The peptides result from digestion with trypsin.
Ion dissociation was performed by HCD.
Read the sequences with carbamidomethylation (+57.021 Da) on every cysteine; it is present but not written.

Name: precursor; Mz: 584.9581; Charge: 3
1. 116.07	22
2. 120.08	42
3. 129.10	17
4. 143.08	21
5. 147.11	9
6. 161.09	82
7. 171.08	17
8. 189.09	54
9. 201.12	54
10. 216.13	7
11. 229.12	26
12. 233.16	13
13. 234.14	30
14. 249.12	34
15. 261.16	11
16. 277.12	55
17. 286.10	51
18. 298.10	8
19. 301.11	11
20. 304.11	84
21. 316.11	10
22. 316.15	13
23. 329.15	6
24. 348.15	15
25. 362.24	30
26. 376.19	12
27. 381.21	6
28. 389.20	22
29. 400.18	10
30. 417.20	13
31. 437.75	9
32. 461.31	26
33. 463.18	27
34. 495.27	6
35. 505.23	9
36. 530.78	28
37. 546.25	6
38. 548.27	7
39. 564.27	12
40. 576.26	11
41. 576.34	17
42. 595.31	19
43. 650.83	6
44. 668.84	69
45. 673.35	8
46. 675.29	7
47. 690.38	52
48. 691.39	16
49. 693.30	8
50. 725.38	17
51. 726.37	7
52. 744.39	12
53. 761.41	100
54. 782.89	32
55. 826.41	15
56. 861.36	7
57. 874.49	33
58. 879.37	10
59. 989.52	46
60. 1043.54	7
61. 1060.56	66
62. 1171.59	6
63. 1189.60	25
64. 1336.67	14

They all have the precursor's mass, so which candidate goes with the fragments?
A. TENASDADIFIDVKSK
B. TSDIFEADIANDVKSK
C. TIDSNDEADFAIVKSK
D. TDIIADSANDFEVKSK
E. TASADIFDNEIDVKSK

B. Matched b and y fragment ions: 6 for A, 26 for B, 8 for C, 5 for D and 6 for E.

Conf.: very high, 99%
Annotated peaks: y1 = 147.11, y2 = 234.14, y3 = 362.24, y4 = 461.31, y6 = 690.38, y7 = 761.41, y7^2 = 381.21, y8 = 874.49, y8^2 = 437.75, y9 = 989.52, y9^2 = 495.27, y10 = 1060.56, y10^2 = 530.78, y11 = 1189.60, y11^2 = 595.31, y12 = 1336.67, y12^2 = 668.84, y13^2 = 725.38, y14^2 = 782.89, y15^2 = 826.41, b2 = 189.09, b3 = 304.11, b4 = 417.20, b5 = 564.27, b6 = 693.30, b8 = 879.37, y1-H2O = 129.10, y2-H2O = 216.13, y6-NH3 = 673.35, y7-NH3 = 744.39, y10-NH3 = 1043.54, y11-H2O = 1171.59, b2-H2O = 171.08, b3-H2O = 286.10, b5-H2O = 546.25, b6-H2O = 675.29, b8-H2O = 861.36, a2 = 161.09, a4 = 389.20, internal DI-CO = 201.12, internal DI = 229.12, internal IF-CO = 233.16, internal FE-CO = 249.12, internal IF = 261.16, internal FE = 277.12, internal EAD-H2O = 298.10, internal AND = 301.11, internal EAD = 316.11, internal SDI = 316.15, internal NDV = 329.15, internal FEA = 348.15, internal DIF = 376.19, internal ANDV = 400.18, internal FEAD = 463.18, internal DIFE = 505.23, imm. F = 120.08